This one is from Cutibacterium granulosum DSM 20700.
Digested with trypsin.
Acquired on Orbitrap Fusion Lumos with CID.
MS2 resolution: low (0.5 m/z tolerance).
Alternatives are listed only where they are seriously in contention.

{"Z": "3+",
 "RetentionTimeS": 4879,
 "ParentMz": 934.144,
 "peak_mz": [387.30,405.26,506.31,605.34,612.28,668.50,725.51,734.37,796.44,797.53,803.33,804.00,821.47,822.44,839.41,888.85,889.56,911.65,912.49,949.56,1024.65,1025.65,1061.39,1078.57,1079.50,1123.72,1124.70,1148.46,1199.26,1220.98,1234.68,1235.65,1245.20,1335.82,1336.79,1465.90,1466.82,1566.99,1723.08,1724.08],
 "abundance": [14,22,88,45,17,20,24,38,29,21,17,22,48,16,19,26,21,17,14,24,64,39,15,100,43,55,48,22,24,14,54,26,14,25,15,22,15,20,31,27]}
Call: AQILADLADIVNDITGVEQSEVTEEK
Estimated confidence: near certain, 99%
Other possibilities: none
PTMs: none | Bonds covered: 15 of 25 | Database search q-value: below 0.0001 | Protein: Acyl carrier protein (acpP, U1F344) | Species: Cutibacterium granulosum | Precursor neutral mass: 2799.410 Da | Order not shown by the fragments: A1-D6, N12-I14, G16-V17, E24-K26
Fragment annotation: 387.30 y_3-H2O | 405.26 y_3 | 506.31 y_4 | 605.34 y_5 | 612.28 b_6 | 725.51 b_7 | 734.37 y_6 | 796.44 b_8 | 821.47 y_7 | 822.44 y_7 M+1 | 839.41 y_15^2 | 888.85 y_16^2 | 911.65 b_9 | 949.56 y_8 | 1024.65 b_10 | 1025.65 b_10 M+1 | 1078.57 y_9 | 1079.50 y_9 M+1 | 1123.72 b_11 | 1124.70 b_11 M+1 | 1148.46 b_22^2 | 1234.68 y_11 | 1235.65 y_11 M+1 | 1335.82 y_12 | 1336.79 y_12 M+1 | 1465.90 b_14 | 1466.82 b_14 M+1 | 1566.99 b_15 | 1723.08 b_17 | 1724.08 b_17 M+1